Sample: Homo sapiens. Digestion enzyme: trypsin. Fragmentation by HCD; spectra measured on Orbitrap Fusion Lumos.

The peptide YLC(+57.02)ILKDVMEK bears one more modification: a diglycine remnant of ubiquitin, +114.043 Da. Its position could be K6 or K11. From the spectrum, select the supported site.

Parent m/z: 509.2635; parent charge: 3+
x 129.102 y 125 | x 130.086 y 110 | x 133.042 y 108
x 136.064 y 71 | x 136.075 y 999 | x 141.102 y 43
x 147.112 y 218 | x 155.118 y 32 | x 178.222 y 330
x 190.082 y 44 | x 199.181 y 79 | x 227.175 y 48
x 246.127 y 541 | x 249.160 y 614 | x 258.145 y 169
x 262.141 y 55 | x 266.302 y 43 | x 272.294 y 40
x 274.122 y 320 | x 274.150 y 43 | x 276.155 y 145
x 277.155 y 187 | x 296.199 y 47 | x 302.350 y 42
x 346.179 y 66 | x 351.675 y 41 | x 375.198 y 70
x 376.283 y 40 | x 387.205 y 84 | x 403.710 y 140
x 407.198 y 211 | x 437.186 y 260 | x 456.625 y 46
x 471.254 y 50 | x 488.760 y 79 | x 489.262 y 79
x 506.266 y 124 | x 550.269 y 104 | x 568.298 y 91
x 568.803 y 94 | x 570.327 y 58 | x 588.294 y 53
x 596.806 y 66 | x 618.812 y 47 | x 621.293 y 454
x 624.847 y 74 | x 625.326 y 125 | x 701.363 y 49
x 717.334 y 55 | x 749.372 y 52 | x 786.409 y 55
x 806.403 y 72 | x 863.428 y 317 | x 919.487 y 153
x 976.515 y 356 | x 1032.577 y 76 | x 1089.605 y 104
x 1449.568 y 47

Evidence: y1 at 147.112, y3 at 407.198 and y5 at 621.293. Fits K6. Does not fit K11. The peptide is YLC(+57.02)ILK(+114.04)DVMEK, with the modification on K6.

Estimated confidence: 0.99
Annotation: 129.102 is y1-H2O, 130.086 is y1-NH3, 133.042 is imm C(cam), 136.075 is imm Y, 147.112 is y1, 199.181 is internal-IL-CO, 227.175 is internal-IL, 246.127 is internal-LC(+57.02)-CO, 249.160 is a2, 258.145 is y2-H2O, 274.122 is internal-LC(+57.02), 276.155 is y2, 277.155 is b2, 387.205 is internal-LC(+57.02)I, 407.198 is y3, 437.186 is b3, 471.254 is internal-LK(+114.04)D, 488.760 is y7(2+), 489.262 is y7(2+) iso1, 506.266 is y4, 550.269 is b4, 570.327 is internal-LK(+114.04)DV, 621.293 is y5, 625.326 is y9(2+), 863.428 is y6, 976.515 is y7, 1089.605 is y8